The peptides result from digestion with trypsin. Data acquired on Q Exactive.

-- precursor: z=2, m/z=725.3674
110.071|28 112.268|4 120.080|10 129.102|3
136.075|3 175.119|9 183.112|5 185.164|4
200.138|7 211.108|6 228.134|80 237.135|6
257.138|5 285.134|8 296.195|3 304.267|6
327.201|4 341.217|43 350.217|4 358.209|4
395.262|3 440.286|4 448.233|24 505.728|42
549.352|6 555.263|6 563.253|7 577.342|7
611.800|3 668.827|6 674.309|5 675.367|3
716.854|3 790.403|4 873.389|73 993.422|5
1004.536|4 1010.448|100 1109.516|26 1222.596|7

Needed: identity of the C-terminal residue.
Arginine (R).

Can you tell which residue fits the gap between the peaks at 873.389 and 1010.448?
The gap amounts to 137.059; the matching residue is histidine (H) at residue mass 137.059.

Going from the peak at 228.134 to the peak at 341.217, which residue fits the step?
gap=113.083; residue=leucine or isoleucine (L/I); residue mass=113.084

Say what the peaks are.
1010.448 (y7), 228.134 (b2), 873.389 (y6), 341.217 (b3), 505.728 (y7²⁺), 110.071 (imm(H)), 1109.516 (y8), 448.233 (y3), 120.080 (imm(F)), 175.119 (y1), 285.134 (int HF), 1222.596 (y9), 577.342 (b5), 200.138 (a2), 563.253 (y4), 211.108 (b2-NH3), 237.135 (int VH), 549.352 (a5), 668.827 (y10²⁺), 555.263 (y8²⁺), 993.422 (y7-NH3), 257.138 (int HF-CO), 440.286 (b4), 350.217 (int LVH), 327.201 (int NLV), 611.800 (y9²⁺), 136.075 (imm(Y)), 716.854 (precursor-NH3²⁺)

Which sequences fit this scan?
LNLVHFYDC(+57.02)LR - 0.99

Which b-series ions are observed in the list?
b2, b3, b4 and b5.